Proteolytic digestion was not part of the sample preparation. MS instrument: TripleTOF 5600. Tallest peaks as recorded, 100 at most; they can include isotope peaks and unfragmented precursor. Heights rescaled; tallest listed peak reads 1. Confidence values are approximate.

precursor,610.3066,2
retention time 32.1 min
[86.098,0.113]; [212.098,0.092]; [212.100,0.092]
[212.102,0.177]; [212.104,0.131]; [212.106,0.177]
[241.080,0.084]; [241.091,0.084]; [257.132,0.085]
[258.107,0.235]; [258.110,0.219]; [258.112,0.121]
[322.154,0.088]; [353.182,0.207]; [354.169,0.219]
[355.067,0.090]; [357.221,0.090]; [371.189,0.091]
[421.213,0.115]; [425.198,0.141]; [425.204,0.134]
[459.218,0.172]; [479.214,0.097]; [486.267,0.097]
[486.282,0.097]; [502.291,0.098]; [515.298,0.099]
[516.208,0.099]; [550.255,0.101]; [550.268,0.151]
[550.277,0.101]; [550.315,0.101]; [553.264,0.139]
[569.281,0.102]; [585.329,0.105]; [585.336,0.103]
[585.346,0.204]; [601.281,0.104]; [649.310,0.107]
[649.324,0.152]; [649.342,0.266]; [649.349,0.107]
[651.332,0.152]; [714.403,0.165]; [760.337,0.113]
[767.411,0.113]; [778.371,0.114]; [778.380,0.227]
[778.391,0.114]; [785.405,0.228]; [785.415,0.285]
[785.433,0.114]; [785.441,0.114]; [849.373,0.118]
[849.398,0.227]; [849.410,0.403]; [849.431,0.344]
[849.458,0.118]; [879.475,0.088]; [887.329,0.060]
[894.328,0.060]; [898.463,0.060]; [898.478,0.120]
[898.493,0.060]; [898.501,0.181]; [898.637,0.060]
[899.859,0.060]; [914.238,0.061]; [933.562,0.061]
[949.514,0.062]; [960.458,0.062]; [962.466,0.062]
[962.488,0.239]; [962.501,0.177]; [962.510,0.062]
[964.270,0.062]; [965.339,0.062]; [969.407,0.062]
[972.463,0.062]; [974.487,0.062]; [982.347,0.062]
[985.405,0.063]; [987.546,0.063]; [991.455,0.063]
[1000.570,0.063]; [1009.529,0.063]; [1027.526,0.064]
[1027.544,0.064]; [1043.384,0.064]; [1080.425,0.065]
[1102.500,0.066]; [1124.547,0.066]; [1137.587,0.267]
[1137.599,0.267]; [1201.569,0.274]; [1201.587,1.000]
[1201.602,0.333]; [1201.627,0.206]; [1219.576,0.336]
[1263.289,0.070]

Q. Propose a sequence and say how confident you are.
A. {"QEIAEVEVRM(ox)": 0.99}

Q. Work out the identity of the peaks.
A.
- imm L/I, 86.098
- b2-NH3+, 241.080
- b2+, 258.107
- y2+, 322.154
- b3-H2O+, 353.182
- b3-NH3+, 354.169
- b3+, 371.189
- y7++, 425.204
- y4-CH4SO+, 486.267
- y4+, 550.268
- b5-H2O+, 553.264
- y5-CH4SO+, 585.336
- y5+, 649.342
- y6+, 778.380
- y7-CH4SO+, 785.415
- y7+, 849.410
- b8+, 898.463
- y8-CH4SO+, 898.501
- y8+, 962.501
- y9-CH4SO+, 1027.544

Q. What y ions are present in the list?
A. y2, y4, y5, y6, y7 and y8.